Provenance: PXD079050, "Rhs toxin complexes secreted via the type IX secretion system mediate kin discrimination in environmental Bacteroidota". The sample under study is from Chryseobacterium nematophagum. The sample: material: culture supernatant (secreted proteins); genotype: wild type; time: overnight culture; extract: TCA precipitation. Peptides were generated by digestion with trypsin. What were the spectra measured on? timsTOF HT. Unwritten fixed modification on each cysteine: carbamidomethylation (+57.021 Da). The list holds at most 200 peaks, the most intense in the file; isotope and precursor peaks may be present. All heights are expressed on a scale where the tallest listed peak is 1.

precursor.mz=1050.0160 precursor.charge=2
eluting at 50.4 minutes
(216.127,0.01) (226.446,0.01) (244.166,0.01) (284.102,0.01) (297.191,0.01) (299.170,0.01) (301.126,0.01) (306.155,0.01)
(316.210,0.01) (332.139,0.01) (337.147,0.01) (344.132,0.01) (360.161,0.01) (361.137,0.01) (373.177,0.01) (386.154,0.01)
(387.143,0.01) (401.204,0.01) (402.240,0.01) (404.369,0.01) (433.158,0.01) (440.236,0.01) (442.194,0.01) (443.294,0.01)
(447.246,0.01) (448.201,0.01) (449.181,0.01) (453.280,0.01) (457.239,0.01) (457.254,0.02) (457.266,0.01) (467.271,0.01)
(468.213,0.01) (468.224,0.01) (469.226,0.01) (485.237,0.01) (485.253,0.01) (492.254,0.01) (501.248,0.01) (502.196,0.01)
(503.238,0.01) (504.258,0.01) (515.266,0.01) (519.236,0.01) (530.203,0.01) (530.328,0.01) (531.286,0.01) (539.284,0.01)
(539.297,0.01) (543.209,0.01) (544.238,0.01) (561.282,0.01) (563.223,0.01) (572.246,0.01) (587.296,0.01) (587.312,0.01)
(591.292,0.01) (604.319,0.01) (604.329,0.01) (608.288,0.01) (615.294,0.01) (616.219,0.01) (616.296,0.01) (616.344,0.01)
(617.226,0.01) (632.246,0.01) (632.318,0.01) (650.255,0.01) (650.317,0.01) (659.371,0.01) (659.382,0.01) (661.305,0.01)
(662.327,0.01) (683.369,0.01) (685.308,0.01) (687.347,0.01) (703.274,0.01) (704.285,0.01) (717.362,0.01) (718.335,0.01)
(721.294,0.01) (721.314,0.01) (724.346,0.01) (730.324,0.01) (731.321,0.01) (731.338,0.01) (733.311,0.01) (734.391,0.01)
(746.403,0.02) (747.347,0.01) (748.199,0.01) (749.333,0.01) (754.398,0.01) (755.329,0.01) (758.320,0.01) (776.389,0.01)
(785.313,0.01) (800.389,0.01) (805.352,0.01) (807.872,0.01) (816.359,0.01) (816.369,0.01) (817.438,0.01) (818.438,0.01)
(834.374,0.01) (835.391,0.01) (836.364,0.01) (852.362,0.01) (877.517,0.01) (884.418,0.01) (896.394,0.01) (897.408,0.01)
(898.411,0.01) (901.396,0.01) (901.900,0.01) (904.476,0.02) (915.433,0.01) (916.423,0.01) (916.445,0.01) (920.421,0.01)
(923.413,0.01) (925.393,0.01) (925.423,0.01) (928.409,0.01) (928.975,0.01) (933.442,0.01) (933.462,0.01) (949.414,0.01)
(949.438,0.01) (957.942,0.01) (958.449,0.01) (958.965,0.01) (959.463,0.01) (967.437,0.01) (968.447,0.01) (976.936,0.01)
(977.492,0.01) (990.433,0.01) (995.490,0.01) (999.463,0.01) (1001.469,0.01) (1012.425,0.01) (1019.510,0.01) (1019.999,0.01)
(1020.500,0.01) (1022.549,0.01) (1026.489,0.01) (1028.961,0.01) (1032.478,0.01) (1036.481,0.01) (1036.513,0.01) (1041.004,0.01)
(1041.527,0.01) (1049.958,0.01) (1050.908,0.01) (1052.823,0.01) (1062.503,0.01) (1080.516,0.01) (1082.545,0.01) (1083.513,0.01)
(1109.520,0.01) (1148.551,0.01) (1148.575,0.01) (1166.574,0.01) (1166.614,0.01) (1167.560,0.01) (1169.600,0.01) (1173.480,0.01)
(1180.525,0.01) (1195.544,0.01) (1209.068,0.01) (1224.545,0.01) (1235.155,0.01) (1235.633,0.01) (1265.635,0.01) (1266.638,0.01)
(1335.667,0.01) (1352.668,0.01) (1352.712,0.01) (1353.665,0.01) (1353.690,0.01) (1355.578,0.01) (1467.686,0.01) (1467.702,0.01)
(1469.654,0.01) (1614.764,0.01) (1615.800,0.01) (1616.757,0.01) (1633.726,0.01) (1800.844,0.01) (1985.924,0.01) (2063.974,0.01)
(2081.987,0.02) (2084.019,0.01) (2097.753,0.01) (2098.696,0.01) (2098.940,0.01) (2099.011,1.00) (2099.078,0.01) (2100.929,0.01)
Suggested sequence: IANWFDSVFDSASESKAPK
Match confidence: 90%
Not ruled out: none
Mods: none; Precursor error: +8.0 ppm; Share of listed intensity explained: 82%; Protein match: RHS repeat-associated core domain-containing protein (D1632_15395, A0A3M7L9P9); Location: 959-977; Precursor neutral mass: 2098.017 Da; Residues the ladder does not order: K16-A17, P18-K19
Assigned peaks: 244.166: y2 | 297.191: y3-H2O | 299.170: b3 | 443.294: y4 | 457.254: a4 | 468.224: b4-NH3 | 469.226: b4-NH3 13C | 485.253: b4 | 501.248: y10-H2O^2+ | 530.328: y5 | 604.329: a5 | 615.294: b5-NH3 | 616.296: b5-NH3 13C | 632.318: b5 | 659.371: y6 | 730.324: b6-NH3 | 731.321: b6-NH3 13C | 746.403: y7 | 747.347: b6 | 807.872: y15^2+ | 816.369: b7-H2O | 817.438: y8 | 818.438: y8 13C | 834.374: b7 | 904.476: y9 | 915.433: b8-H2O | 916.423: b8-NH3 | 916.445: b8-H2O 13C | 933.442: b8 | 949.438: y17-NH3^2+ | 957.942: y17^2+ | 958.449: y17^2+ 13C | 968.447: b18-NH3^2+ | 1019.510: y10 | 1041.004: precursor-H2O^2+ | 1062.503: b9-H2O | 1080.516: b9 | 1148.551: y11-H2O | 1166.574: y11 | 1195.544: b10 | 1265.635: y12 | 1266.638: y12 13C | 1352.668: y13 | 1353.665: y13 13C | 1467.686: y14 | 1614.764: y15 | 1800.844: y16 | 1985.924: y18 | 2099.011: precursor